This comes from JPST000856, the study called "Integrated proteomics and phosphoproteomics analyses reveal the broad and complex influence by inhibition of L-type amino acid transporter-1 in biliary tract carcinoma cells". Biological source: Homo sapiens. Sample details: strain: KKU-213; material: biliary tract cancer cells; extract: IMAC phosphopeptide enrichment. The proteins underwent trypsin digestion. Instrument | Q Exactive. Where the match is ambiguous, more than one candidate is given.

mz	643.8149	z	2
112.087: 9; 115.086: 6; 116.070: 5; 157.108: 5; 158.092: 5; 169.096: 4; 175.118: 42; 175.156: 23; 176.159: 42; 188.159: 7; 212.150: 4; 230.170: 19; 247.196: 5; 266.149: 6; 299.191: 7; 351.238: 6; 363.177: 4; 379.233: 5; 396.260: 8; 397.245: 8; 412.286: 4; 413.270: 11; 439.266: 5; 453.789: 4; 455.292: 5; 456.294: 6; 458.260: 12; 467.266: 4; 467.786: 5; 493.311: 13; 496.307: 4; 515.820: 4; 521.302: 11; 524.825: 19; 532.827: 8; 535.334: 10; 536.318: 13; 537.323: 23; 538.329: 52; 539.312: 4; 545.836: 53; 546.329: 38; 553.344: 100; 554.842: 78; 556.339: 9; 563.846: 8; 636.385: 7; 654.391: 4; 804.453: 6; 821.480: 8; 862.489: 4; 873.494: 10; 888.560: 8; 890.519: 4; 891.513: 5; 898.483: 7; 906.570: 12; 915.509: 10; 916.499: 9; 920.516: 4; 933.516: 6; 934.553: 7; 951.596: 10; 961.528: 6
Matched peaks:
- y1, 175.118
- y4, 456.294
- y5, 553.344
- y1-H2O, 157.108
- y1-NH3, 158.092
- y4-NH3, 439.266
- y5-NH3, 536.318
- y6-H3PO4, 636.385
- b2-H3PO4, 455.292
- int. PPA, 266.149
- int. PPAI, 379.233
- imm R-NH3, 112.087
- tag ion, 230.170
Peptide call: (+229.16)-S(+79.97)RT(+79.97)PPAIR
P(correct): 99%
Error: +0.4 ppm; Intensity explained: 27%; Backbone bonds with an ion: 3 of 7; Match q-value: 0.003; Protein: Serine/arginine repetitive matrix protein 2 (SRRM2, Q9UQ35); Location: 2020-2027; Protein's organism: Homo sapiens; Measured neutral mass: 1285.615 Da; Order not fixed by the main ion series: S1-T3, P5-I7